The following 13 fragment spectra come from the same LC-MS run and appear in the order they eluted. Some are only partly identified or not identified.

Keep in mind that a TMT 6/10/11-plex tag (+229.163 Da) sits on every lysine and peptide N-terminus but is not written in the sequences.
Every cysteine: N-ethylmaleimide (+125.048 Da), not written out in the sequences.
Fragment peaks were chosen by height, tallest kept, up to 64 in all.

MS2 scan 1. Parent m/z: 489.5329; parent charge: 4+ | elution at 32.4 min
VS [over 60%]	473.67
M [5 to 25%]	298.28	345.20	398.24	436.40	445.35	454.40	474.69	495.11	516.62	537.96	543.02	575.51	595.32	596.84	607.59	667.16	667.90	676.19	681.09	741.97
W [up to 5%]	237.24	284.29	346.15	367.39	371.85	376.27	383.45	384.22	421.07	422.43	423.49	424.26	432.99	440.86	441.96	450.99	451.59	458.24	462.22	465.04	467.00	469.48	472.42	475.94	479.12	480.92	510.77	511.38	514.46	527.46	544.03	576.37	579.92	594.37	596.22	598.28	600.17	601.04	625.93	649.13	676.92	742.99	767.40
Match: DLHFEGM[Oxidation]FKK
Confidence: 0.99
Also possible: none
Modified residues: oxidation on M7; From protein: ER membrane protein complex subunit 3 (Emc3, Q99KI3); Protein positions: 245-254
Fragment assignments: 345.20 -> b1, 376.27 -> y1, 436.40 -> b5^2+, 458.24 -> b2, 537.96 -> y9^3+ or b7^2+, 543.02 -> y5^2+, 595.32 -> b3, 596.22 -> b3 isotope, 607.59 -> y6^2+, 681.09 -> y7^2+

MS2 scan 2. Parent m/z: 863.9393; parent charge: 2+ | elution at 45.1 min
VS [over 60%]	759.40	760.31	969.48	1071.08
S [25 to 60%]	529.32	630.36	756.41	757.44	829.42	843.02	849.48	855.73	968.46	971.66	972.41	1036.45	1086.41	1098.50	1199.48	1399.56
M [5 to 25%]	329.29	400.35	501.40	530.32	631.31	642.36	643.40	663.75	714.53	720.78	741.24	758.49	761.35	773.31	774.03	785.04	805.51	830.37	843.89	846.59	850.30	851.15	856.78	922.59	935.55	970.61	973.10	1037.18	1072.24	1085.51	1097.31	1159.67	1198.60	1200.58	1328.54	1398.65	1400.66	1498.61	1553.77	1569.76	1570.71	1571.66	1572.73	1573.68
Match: VAELNPDENCIR
Confidence: 0.99
Also possible: none
Modified residues: only the fixed ones; From protein: Sulfide:quinone oxidoreductase, mitochondrial (Sqor, Q9R112); Protein positions: 118-129
Fragment assignments: 329.29 -> b1, 400.35 -> b2, 501.40 -> a3, 529.32 -> b3, 530.32 -> b3 isotope, 630.36 -> y4, 631.31 -> y4 isotope, 642.36 -> b4, 741.24 -> y5-H2O, 756.41 -> b5, 759.40 -> y5, 855.73 -> precursor-NH3^2+, 968.46 -> b7, 971.66 -> y7, 1085.51 -> y8, 1198.60 -> y9, 1398.65 -> y11

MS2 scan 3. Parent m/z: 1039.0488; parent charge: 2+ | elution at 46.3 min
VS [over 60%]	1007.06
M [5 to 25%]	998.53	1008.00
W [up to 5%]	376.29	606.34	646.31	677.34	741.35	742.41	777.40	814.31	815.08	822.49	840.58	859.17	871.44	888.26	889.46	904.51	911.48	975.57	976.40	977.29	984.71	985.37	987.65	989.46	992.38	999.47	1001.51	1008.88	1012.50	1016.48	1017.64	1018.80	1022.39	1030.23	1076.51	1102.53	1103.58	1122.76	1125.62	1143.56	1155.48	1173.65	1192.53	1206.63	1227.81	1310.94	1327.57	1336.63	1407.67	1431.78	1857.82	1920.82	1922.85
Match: NSQSGNALTAYAM[Oxidation]FK
Confidence: 0.90
Also possible: none
Modified residues: oxidation on M13; From protein: Protein FAM210A (Fam210a, Q8BGY7); Protein positions: 182-196
Fragment assignments: 376.29 -> y1, 741.35 -> y4, 742.41 -> y4 isotope, 815.08 -> y13-H2O^2+, 888.26 -> b7, 975.57 -> y6, 976.40 -> y6 isotope, 1001.51 -> b8, 1030.23 -> precursor-H2O^2+, 1102.53 -> b9, 1103.58 -> b9 isotope, 1173.65 -> b10, 1336.63 -> b11, 1407.67 -> b12

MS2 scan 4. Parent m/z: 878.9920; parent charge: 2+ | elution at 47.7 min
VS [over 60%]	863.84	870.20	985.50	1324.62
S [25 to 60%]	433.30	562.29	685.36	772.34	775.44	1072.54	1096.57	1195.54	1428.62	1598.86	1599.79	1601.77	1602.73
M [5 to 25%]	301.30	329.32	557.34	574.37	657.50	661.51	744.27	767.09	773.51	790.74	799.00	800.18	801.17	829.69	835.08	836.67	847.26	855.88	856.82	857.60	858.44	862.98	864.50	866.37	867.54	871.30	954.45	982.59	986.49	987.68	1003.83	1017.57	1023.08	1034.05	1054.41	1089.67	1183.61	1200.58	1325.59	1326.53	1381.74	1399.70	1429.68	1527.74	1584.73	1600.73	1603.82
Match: VCQSPINVEGK
Confidence: 0.99
Also possible: none
Modified residues: only the fixed ones; From protein: Type 1 phosphatidylinositol 4,5-bisphosphate 4-phosphatase (Pip4p1, Q3TWL2); Protein positions: 93-103
Fragment assignments: 301.30 -> a1, 329.32 -> b1, 433.30 -> y2, 557.34 -> b2, 562.29 -> y3, 661.51 -> y4, 685.36 -> b3, 744.27 -> a4, 772.34 -> b4, 773.51 -> b4 isotope, 775.44 -> y5, 870.20 -> precursor-H2O^2+, 954.45 -> a6, 982.59 -> b6, 985.50 -> y7, 986.49 -> y7 isotope, 1072.54 -> y8, 1096.57 -> b7, 1183.61 -> y9-NH3, 1195.54 -> b8, 1200.58 -> y9, 1324.62 -> b9, 1325.59 -> b9 isotope, 1381.74 -> b10, 1428.62 -> y10, 1429.68 -> y10 isotope

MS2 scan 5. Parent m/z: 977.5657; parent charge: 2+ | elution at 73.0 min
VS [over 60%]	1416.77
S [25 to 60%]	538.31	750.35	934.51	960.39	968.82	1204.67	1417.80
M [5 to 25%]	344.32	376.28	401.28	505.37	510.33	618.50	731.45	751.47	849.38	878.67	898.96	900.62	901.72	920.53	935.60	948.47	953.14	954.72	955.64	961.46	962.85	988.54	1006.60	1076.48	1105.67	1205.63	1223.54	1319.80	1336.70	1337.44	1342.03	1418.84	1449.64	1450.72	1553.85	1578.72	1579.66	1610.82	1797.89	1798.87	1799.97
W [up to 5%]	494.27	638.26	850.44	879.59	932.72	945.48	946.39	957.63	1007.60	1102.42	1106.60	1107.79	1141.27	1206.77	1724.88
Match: NGHPDVVQFLLEK
Confidence: 0.99
Also possible: none
Modified residues: only the fixed ones; From protein: NAD-capped RNA hydrolase NUDT12 (Nudt12, Q9DCN1); Protein positions: 56-68
Fragment assignments: 344.32 -> b1, 376.28 -> y1, 401.28 -> b2, 505.37 -> y2, 510.33 -> a3, 538.31 -> b3, 618.50 -> y3, 731.45 -> y4, 750.35 -> b5, 751.47 -> b5 isotope, 849.38 -> b6, 850.44 -> b6 isotope, 878.67 -> y5, 879.59 -> y5 isotope, 920.53 -> a7, 948.47 -> b7, 968.82 -> precursor-H2O^2+, 988.54 -> y6-H2O, 1006.60 -> y6, 1007.60 -> y6 isotope, 1076.48 -> b8, 1105.67 -> y7, 1106.60 -> y7 isotope, 1204.67 -> y8, 1223.54 -> b9, 1319.80 -> y9, 1336.70 -> b10, 1416.77 -> y10, 1417.80 -> y10 isotope, 1553.85 -> y11, 1578.72 -> b12, 1579.66 -> b12 isotope, 1610.82 -> y12

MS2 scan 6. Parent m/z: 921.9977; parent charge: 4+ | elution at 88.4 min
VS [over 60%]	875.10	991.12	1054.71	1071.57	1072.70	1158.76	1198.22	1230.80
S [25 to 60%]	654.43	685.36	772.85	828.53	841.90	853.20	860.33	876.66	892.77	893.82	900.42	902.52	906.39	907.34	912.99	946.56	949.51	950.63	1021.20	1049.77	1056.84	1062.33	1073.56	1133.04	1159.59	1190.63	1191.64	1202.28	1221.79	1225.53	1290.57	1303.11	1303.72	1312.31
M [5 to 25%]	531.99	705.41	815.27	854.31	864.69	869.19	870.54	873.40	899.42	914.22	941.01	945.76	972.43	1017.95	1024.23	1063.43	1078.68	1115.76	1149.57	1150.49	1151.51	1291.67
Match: TPYSDGVLYGSPTAENVGKPTIIEITAYNR
Confidence: 0.90
Also possible: none
Modified residues: only the fixed ones; From protein: Epsilon-sarcoglycan (Sgce, O70258); Protein positions: 107-136
Fragment assignments: 772.85 -> y19^3+, 902.52 -> y14^2+, 912.99 -> y23^3+, 949.51 -> b7, 950.63 -> b7 isotope, 991.12 -> b17^2+, 1024.23 -> y16^2+, 1062.33 -> b8, 1063.43 -> b8 isotope, 1158.76 -> y19^2+, 1198.22 -> b19^2+, 1202.28 -> y20^2+, 1225.53 -> b9, 1230.80 -> y21^2+, 1290.57 -> y11, 1291.67 -> y11 isotope, 1312.31 -> y22^2+

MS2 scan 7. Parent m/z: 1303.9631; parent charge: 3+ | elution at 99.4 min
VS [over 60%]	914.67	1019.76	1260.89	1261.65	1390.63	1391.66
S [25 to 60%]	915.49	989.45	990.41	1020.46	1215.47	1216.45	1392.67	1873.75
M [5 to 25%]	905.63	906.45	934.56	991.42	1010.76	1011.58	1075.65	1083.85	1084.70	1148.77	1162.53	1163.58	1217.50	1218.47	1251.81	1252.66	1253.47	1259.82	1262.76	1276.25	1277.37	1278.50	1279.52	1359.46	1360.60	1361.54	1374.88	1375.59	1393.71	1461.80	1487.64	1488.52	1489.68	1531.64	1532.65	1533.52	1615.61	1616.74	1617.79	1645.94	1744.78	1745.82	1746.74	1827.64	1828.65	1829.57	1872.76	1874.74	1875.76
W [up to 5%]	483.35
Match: MLFSPEEVDLPQEQPLPDQQGSPEPGEESLSDR
Confidence: 0.90
Also possible: none
Modified residues: only the fixed ones; From protein: Prolyl 3-hydroxylase 1 (P3h1, Q3V1T4); Protein positions: 699-731
Fragment assignments: 914.67 -> y17^2+, 934.56 -> b6, 989.45 -> y9, 990.41 -> y9 isotope, 1019.76 -> y19^2+, 1083.85 -> y20^2+, 1162.53 -> b8, 1163.58 -> b8 isotope, 1215.47 -> y11, 1216.45 -> y11 isotope, 1260.89 -> y23^2+, 1276.25 -> b20^2+, 1277.37 -> b9, 1278.50 -> b9 isotope, 1359.46 -> y13, 1374.88 -> y25^2+, 1390.63 -> b10, 1488.52 -> y27^2+, 1744.78 -> b13, 1827.64 -> y17, 1828.65 -> y17 isotope, 1872.76 -> b14

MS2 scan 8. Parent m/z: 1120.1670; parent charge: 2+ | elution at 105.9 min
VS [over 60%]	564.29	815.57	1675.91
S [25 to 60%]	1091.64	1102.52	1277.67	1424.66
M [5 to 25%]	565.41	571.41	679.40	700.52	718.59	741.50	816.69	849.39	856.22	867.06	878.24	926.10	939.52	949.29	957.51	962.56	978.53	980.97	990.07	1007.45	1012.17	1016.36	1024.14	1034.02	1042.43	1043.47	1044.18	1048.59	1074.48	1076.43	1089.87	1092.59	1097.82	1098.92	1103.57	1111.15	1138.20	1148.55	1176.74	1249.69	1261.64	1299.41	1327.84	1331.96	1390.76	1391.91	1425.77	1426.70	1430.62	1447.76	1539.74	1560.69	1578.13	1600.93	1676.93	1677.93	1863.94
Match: IKDYLWLGLDGMK
Confidence: 0.99
Also possible: none
Modified residues: only the fixed ones; From protein: Lanosterol synthase (Lss, Q8BLN5); Protein positions: 366-378
Fragment assignments: 564.29 -> y3, 565.41 -> y3 isotope, 679.40 -> y4, 700.52 -> b2, 815.57 -> b3, 816.69 -> b3 isotope, 849.39 -> y6, 867.06 -> b11^2+, 949.29 -> y12^2+, 962.56 -> y7, 978.53 -> b4, 1074.48 -> b5-NH3, 1091.64 -> b5, 1092.59 -> b5 isotope, 1111.15 -> precursor-H2O^2+, 1148.55 -> y8, 1249.69 -> a6, 1261.64 -> y9, 1277.67 -> b6, 1390.76 -> b7, 1391.91 -> b7 isotope, 1424.66 -> y10, 1425.77 -> y10 isotope, 1430.62 -> b8-NH3, 1447.76 -> b8, 1539.74 -> y11, 1675.91 -> b10, 1676.93 -> b10 isotope, 1863.94 -> b12

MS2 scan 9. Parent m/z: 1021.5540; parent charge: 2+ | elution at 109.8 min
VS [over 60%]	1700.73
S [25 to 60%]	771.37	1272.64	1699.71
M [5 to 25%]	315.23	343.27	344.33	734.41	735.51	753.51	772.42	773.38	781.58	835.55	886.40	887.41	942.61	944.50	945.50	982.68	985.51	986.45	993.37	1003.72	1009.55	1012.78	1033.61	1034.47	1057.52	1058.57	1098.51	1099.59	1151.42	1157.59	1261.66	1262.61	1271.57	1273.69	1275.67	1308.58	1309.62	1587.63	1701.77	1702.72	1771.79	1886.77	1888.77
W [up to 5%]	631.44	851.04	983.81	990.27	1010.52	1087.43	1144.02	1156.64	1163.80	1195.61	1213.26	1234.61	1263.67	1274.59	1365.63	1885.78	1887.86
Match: LPCIYLVDSGGANLPR
Confidence: 0.90
Also possible: none
Modified residues: only the fixed ones; From protein: Methylcrotonoyl-CoA carboxylase beta chain, mitochondrial (Mccc2, Q3ULD5); Protein positions: 165-180
Fragment assignments: 315.23 -> a1, 343.27 -> b1, 631.44 -> y12^2+, 771.37 -> y8, 772.42 -> y8 isotope, 886.40 -> y9, 887.41 -> y9 isotope, 944.50 -> b5, 945.50 -> b5 isotope, 985.51 -> y10, 986.45 -> y10 isotope, 1057.52 -> b6, 1098.51 -> y11, 1099.59 -> y11 isotope, 1156.64 -> b7, 1261.66 -> y12, 1271.57 -> b8, 1699.71 -> y15

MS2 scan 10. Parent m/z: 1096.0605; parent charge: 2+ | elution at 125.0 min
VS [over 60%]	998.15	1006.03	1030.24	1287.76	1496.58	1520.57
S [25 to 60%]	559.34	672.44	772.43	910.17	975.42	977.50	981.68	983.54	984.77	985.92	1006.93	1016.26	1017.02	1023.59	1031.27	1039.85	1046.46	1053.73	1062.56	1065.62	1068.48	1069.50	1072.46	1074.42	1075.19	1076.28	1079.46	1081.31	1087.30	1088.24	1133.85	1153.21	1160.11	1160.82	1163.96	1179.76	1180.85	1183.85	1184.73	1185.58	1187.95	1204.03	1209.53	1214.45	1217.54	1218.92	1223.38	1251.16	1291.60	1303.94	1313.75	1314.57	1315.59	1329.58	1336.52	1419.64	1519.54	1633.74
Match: DTLITQCAQILACYR
Confidence: 0.50
Also possible: none
Fragment assignments: 559.34 -> b3, 672.44 -> b4, 1062.56 -> y8, 1087.30 -> precursor-H2O^2+, 1519.54 -> y11

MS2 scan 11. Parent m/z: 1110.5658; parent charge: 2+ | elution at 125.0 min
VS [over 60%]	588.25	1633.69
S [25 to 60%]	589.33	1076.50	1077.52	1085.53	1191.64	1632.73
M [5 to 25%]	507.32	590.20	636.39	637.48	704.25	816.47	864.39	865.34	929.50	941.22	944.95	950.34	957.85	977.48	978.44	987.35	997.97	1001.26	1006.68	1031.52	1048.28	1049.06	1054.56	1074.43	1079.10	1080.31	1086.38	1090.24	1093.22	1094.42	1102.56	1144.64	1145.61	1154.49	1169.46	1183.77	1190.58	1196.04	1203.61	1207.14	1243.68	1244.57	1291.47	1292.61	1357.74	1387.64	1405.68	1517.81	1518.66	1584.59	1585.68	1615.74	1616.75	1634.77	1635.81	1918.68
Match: NYECLVNTLLDGVEQR
Confidence: 0.99
Also possible: none
Modified residues: only the fixed ones; From protein: Proteasome activator complex subunit 4 (Psme4, Q5SSW2); Protein positions: 1142-1157
Fragment assignments: 507.32 -> b2, 588.25 -> y5, 636.39 -> b3, 637.48 -> b3 isotope, 816.47 -> y7, 864.39 -> b4, 929.50 -> y8, 977.48 -> b5, 978.44 -> b5 isotope, 1076.50 -> b6, 1144.64 -> y10, 1145.61 -> y10 isotope, 1190.58 -> b7, 1243.68 -> y11, 1387.64 -> b9-NH3, 1517.81 -> b10, 1615.74 -> b11-NH3, 1616.75 -> b11-NH3 isotope, 1632.73 -> b11

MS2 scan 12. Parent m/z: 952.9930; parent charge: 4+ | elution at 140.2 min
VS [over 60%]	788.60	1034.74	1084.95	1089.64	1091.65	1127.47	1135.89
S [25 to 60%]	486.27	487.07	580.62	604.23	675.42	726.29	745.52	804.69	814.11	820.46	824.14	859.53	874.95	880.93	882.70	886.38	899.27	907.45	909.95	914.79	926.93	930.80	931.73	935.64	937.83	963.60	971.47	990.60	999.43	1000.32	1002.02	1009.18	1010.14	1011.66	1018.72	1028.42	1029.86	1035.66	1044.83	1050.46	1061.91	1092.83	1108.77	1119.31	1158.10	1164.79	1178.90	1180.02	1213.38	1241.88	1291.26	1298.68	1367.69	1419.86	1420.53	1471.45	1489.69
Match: YSIGGLSPNSEYEIWVSAVNSIGQGPPSESVVTR
Confidence: 0.90
Also possible: none
Modified residues: only the fixed ones; From protein: Receptor-type tyrosine-protein phosphatase S (Ptprs, B0V2N1); Protein positions: 374-407
Fragment assignments: 820.46 -> b6, 907.45 -> b7, 971.47 -> y9, 1028.42 -> y10, 1213.38 -> y12, 1298.68 -> b22^2+, 1419.86 -> b25^2+

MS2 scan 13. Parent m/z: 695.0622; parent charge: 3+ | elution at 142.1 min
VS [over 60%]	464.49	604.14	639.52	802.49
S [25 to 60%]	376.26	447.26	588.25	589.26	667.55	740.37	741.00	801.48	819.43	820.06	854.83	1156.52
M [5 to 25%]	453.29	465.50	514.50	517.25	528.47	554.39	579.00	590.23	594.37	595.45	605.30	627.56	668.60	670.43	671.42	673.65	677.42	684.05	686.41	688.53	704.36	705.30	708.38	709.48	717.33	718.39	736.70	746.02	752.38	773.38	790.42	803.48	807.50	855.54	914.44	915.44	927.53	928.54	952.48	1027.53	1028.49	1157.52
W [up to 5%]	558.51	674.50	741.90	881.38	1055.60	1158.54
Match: MEDVPLLEPLICK
Confidence: 0.99
Also possible: none
Modified residues: only the fixed ones
Fragment assignments: 376.26 -> y1, 464.49 -> y5^2+, 514.50 -> b7^2+, 579.00 -> b8^2+, 604.14 -> y2, 627.56 -> b9^2+, 684.05 -> b10^2+, 686.41 -> b4-H2O, 704.36 -> b4, 705.30 -> b4 isotope, 717.33 -> y3, 718.39 -> y3 isotope, 740.37 -> b11^2+ or y10^2+, 801.48 -> b5, 854.83 -> b12^2+, 914.44 -> b6, 915.44 -> b6 isotope, 927.53 -> y5, 928.54 -> y5 isotope, 1027.53 -> b7, 1028.49 -> b7 isotope, 1156.52 -> b8, 1157.52 -> b8 isotope

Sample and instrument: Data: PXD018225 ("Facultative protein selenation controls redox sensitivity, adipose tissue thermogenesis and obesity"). This one is from Mus musculus. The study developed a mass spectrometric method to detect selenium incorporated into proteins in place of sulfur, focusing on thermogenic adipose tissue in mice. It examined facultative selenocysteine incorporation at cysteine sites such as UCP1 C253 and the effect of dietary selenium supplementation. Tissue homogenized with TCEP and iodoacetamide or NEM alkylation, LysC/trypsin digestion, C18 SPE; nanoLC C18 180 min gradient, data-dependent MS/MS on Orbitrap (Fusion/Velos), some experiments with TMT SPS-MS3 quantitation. The protease used was trypsin. MS instrument: LTQ Orbitrap Velos | fragmentation: CID. Fragment tolerance: 0.5 m/z.